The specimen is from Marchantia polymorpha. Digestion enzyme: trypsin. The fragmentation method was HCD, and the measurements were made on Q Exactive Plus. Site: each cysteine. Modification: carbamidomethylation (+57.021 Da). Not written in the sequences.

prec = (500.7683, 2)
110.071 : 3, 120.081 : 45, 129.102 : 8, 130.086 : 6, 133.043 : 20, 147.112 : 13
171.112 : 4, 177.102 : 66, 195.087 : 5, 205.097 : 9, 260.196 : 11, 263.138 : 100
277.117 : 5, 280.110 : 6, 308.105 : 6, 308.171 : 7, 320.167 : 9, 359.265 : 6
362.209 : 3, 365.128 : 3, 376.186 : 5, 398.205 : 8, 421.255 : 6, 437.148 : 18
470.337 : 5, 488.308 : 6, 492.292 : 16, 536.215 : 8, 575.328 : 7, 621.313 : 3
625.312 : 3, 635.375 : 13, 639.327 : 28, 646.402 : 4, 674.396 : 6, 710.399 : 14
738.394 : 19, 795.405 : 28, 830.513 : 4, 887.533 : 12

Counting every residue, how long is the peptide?
Peptide length = 9 residues.

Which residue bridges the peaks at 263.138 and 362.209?
Observed 99.071, residue mass 99.068, matched to valine (V).

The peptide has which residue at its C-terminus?
F = phenylalanine.

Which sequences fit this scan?
1) HGIIAM(+15.99)VPF - 0.85
2) HGLIAM(+15.99)VPF - 0.15
The sequence fits with Ile and with Leu.

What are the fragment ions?
263.138 y(2), 120.081 F immonium, 639.327 b(6), 738.394 b(7), 492.292 b(5), 710.399 a(7), 320.167 b(6)++, 575.328 b(6)-CH4SO, 308.171 b(3), 421.255 b(4), 674.396 b(7)-CH4SO, 195.087 b(2), 171.112 internal-GI, 110.071 H immonium, 621.313 b(6)-H2O, 362.209 y(3)

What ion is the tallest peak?
At m/z 263.138 the ion is y(2), which denotes the last 2 residues (PF), charge 1+.

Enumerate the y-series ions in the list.
y2 and y3.